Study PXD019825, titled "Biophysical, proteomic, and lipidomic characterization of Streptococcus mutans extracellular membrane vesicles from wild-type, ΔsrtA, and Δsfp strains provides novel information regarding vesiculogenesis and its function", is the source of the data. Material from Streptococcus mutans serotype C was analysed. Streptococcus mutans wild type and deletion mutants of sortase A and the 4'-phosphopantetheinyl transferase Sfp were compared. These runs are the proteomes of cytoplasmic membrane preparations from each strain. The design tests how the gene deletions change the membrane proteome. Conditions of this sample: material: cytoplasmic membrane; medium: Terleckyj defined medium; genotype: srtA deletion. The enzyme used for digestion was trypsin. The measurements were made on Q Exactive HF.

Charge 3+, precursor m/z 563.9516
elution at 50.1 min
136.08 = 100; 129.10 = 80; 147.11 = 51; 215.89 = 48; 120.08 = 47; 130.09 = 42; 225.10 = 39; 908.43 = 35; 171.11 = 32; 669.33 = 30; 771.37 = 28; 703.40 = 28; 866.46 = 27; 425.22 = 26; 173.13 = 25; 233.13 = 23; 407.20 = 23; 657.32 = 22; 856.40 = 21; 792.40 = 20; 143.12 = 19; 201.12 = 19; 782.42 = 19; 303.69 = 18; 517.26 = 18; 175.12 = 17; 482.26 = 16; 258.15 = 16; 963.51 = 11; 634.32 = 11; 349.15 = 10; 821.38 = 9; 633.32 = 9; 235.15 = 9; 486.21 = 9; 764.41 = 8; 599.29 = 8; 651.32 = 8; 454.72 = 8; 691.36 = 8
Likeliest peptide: HSISPFIHNYAFEK
How sure: confident, 99%
Could also be: none found
Modified residues: none
Molecular formula: C80H112N20O21
Share of listed intensity explained: 69%
Backbone bonds with an ion: 8 of 13
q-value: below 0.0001
Protein match: Shikimate dehydrogenase (NADP(+)) (aroE, Q8DUW3)
Organism: Streptococcus mutans
Neutral mass: 1688.833 Da
Stretches of unproven order: H1-S2, I3-S4, P5-F6, Y10-A11, F12-E13
Fragment assignments: 147.11: y1 +K, 657.32: y5, 771.37: y6 +N, 908.43: y7 +H, 454.72: y7++, 633.32: y10++ +PFI, 225.10: b2 +HS, 425.22: b4 +IS, 669.33: b6 +PF, 782.42: b7 +I, 517.26: b9++ +HN, 634.32: b11++ +YA, 129.10: y1-H2O, 130.09: y1-NH3, 258.15: y2-H2O, 407.20: b4-H2O, 651.32: b6-H2O, 764.41: b7-H2O, 173.13: internal-SI-CO, 201.12: internal-SI, 349.15: internal-NYA, 486.21: internal-HNYA, 120.08: immonium F, 136.08: immonium Y